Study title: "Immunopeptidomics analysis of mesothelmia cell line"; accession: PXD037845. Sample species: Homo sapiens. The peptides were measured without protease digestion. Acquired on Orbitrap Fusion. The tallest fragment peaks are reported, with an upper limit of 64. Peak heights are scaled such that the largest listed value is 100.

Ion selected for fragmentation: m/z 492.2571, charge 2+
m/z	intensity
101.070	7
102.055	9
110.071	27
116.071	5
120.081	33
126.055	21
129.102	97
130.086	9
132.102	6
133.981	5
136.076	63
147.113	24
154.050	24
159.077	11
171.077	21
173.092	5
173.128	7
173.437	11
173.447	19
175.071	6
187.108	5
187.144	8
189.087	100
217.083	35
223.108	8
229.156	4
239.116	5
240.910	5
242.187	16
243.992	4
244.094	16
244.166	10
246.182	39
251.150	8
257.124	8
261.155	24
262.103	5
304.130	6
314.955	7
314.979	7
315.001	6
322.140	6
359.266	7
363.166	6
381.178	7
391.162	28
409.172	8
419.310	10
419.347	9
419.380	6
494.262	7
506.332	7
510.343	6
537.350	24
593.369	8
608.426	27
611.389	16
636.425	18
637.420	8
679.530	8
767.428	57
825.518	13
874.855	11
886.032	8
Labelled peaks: y2 at 246.182, y3 at 359.266, y4 at 506.332, y5 at 593.369, y7 at 767.428, b2 at 217.083, y2-NH3 at 229.156, a2 at 189.087, int(SSS-H2O) at 244.094, int(SSS) at 262.103, int(SSF-H2O) at 304.130, int(SSF) at 322.140, int(SSSF) at 409.172, Imm-E at 102.055, Imm-F at 120.081
Putative IDs:
#1 SESSSFLKV (confidence 99%)
Mods: none | Elemental formula: C43H70N10O16 | Calculated monoisotopic mass: 982.4971 Da | Precursor mass error: +2.6 ppm | Cleavages seen: 5 of 8 | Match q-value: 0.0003 | Protein: Kinesin-like protein KIF26B (KIF26B, Q2KJY2) | Position in protein: 466-474 | Stretches of unproven order: S1-E2, K8-V9